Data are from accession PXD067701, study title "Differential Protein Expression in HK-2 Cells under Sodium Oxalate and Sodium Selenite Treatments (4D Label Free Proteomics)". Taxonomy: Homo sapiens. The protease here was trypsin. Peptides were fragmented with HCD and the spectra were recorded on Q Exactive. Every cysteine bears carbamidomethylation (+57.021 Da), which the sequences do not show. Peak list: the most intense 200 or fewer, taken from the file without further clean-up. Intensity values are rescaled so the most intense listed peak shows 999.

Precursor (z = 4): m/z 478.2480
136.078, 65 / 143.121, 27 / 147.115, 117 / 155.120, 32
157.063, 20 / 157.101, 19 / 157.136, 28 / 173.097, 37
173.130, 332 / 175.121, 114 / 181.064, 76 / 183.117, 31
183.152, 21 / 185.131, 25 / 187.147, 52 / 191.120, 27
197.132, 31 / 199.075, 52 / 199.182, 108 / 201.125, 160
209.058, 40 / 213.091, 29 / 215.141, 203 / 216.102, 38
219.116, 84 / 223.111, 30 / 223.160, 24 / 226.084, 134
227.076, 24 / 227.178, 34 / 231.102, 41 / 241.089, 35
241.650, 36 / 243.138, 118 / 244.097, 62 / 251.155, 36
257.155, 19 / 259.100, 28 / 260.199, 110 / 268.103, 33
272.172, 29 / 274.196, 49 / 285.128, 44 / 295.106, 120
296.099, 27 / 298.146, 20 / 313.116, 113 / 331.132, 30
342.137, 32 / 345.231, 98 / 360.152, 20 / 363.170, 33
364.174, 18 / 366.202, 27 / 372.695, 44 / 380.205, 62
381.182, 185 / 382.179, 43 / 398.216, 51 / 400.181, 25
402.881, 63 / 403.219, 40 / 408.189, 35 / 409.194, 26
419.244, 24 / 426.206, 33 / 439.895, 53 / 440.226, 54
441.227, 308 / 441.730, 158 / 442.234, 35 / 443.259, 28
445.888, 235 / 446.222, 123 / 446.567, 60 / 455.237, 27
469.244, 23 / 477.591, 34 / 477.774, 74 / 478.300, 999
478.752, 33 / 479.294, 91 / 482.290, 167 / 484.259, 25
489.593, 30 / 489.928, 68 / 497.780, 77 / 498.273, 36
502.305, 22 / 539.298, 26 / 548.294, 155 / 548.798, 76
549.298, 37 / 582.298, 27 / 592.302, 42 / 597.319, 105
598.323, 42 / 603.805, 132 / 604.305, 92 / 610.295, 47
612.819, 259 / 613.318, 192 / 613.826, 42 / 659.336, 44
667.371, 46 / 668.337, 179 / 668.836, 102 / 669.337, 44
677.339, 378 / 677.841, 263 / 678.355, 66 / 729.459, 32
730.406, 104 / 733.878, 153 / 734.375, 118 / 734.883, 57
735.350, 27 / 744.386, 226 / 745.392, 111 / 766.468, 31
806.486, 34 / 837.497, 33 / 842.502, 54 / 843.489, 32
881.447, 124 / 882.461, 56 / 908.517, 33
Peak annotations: y1 +R = 175.121; y2 +V = 274.196; y3 +A = 345.231; y4 +H = 482.290; y4^2 = 241.650; y5 +D = 597.319; y6 +F = 744.386; y6^2 = 372.695; y7 +H = 881.447; y7^2 = 441.227; y8^2 +L = 497.780; y9^2 +T = 548.294; y10^2 +E = 612.819; y11^2 +E = 677.339; y12^2 +L = 733.878; y12^3 = 489.593; b2 +EN = 244.097; b3 +S = 331.132; y10-H2O^2 = 603.805; b2-H2O = 226.084; b3-H2O = 313.116; b4-H2O = 426.206; b5-H2O = 539.298; b6-H2O = 668.337; a2 = 216.102; internal SLLE = 443.259; y7^2 M+1 = 441.730; y7^2 M+2 = 442.234; y9^2 M+1 = 548.798; y9^2 M+2 = 549.298; y5 M+1 = 598.323; y10-H2O^2 M+1 = 604.305; y10^2 M+1 = 613.318; b6-H2O M+1 = 669.337; y11^2 M+1 = 677.841; y12^2 M+1 = 734.375; y12^2 M+2 = 734.883; y6 M+1 = 745.392
First choice: ENSLLEETLHFDHAVR
Estimated confidence: very strong
Close rivals: none found
Theoretical neutral mass: 1908.9330 Da; Bond coverage: 14 of 15; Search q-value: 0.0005; Taxon: Homo sapiens; Measured neutral mass: 1908.963 Da; Peptide ends: one end was not made by the enzyme